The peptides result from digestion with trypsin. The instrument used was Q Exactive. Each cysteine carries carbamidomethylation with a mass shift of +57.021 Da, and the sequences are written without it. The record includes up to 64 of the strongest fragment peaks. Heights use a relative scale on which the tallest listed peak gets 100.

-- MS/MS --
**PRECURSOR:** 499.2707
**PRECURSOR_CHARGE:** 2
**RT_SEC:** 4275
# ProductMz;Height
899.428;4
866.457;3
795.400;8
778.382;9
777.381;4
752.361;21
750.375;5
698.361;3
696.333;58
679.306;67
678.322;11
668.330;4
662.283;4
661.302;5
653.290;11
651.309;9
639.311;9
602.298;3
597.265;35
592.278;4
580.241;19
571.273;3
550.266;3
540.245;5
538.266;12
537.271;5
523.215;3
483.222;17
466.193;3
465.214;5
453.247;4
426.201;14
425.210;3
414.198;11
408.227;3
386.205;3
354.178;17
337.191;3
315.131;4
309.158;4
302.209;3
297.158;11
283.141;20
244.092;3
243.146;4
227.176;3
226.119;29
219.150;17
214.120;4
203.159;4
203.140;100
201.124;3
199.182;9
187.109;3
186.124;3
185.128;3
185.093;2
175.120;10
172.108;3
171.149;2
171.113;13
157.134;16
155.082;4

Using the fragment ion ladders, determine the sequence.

Precursor: m/z 499.2707; charge: 2+; neutral mass: 996.527 Da.

b ladder as read from the N-terminus, with a proton (1.007) as the base:
b2 155.082: +154.075 = maybe G + P; order not shown
b3 283.141: +128.059 = Q
b4 354.178: +71.037 = A
b5 483.222: +129.044 = E
b6 597.265: +114.043 = N
b7 696.333: +99.068 = V
b8 795.400: +99.067 = V
Taking water and the last b ion from MH+ leaves 184.12 = maybe A + L/I; order not shown

Partial sequence: (154.075 Da)QAENVV(184.12 Da).

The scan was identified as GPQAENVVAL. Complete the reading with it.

Gap 154.075 -> GP (154.074)
Gap 184.12 -> AL (184.121)
Whole peptide: calculated 996.524 Da, measured 996.527.

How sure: confident, 99%
Peaks accounted for: 203.140 is y2, 679.306 is b7-NH3, 696.333 is b7, 597.265 is b6, 226.119 is internal-PQ, 283.141 is b3, 580.241 is b6-NH3, 354.178 is b4, 483.222 is b5, 426.201 is internal-PQAE, 171.113 is internal-VA, 414.198 is internal-AENV, 297.158 is internal-PQA, 678.322 is b7-H2O, 639.311 is internal-PQAENV, 778.382 is b8-NH3, 795.400 is b8, 540.245 is internal-PQAEN, 465.214 is b5-H2O, 315.131 is internal-AEN, 155.082 is b2, 214.120 is internal-NV, 185.128 is y2-H2O, 244.092 is internal-EN, 302.209 is y3, 466.193 is b5-NH3, 186.124 is internal-NV-CO